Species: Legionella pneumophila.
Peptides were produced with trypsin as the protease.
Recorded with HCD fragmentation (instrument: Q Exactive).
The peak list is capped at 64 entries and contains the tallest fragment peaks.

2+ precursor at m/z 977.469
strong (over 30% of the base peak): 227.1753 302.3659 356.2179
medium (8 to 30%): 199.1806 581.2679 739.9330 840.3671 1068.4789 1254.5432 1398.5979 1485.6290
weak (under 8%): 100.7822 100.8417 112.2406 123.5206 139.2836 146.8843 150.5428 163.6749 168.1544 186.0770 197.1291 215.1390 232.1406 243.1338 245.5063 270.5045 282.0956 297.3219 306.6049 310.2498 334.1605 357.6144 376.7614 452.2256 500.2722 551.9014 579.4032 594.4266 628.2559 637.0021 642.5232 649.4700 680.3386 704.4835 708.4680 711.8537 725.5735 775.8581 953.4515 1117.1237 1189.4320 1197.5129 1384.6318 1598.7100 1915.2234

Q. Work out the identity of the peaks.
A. [(356.2179, "b3"), (227.1753, "b2"), (1485.6290, "y14"), (199.1806, "a2"), (1398.5979, "y13"), (1254.5432, "y11"), (840.3671, "y7"), (581.2679, "y5"), (1068.4789, "y9"), (1598.7100, "y15"), (243.1338, "LE internal"), (953.4515, "y8"), (680.3386, "y6"), (452.2256, "y4"), (215.1390, "LE-CO internal"), (232.1406, "y2"), (1197.5129, "y10")]

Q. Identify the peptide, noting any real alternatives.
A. ILEISGSGEDIC[Carbamidomethyl]VEGYGR
Probability correct: 99%
Competing matches: -

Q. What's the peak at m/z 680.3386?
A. Peak m/z 680.3386 -> y6: the last 6 residues (VEGYGR), charge 1+.